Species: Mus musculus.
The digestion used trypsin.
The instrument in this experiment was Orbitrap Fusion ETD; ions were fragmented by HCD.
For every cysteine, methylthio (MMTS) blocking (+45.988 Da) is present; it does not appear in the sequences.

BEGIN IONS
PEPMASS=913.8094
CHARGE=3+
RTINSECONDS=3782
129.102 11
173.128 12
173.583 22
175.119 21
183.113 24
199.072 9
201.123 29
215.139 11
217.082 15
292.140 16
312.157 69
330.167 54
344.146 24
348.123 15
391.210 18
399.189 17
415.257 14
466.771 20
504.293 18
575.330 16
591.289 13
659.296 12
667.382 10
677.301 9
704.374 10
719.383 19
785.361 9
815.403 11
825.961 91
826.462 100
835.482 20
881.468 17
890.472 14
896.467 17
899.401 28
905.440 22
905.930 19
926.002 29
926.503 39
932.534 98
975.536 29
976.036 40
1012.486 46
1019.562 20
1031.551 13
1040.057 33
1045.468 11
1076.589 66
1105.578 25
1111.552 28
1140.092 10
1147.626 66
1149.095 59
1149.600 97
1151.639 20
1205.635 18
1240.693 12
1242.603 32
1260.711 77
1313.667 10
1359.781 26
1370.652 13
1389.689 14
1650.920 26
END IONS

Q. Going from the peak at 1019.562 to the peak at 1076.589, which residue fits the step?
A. Observed difference: 57.027. Matching residue: glycine (G). Residue mass: 57.021.

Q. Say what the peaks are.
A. y1 +R at 175.119, y7 at 835.482, y8 +P at 932.534, y8(2+) at 466.771, y9 +S at 1019.562, y10 +G at 1076.589, y11 +A at 1147.626, y12 +L at 1260.711, y13 +V at 1359.781, y16 +PGH at 1650.920, y16(2+) at 825.961, y18(2+) +AE at 926.002, y19(2+) +V at 975.536, y20(2+) +E at 1040.057, y21(2+) +M at 1105.578, y22(2+) +S at 1149.095, y23(2+) +I at 1205.635, y25(2+) +SE at 1313.667, b2 +IS at 201.123, b3 +E at 330.167, y20-17(2+) at 1031.551, y22-18(2+) at 1140.092, b2-18 at 183.113, b3-18 at 312.157, a2 at 173.128, SE-18 internal at 199.072, SE internal at 217.082, PGH internal at 292.140, SME internal at 348.123, PGHV internal at 391.210, PGHVL internal at 504.293, PGHVLA internal at 575.330, y16(2+) 13C at 826.462, y18(2+) 13C at 926.503, y19(2+) 13C at 976.036, y22(2+) 13C at 1149.600

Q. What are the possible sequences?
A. ISEISMEVAEPGHVLAGSPPAHLIER, 99%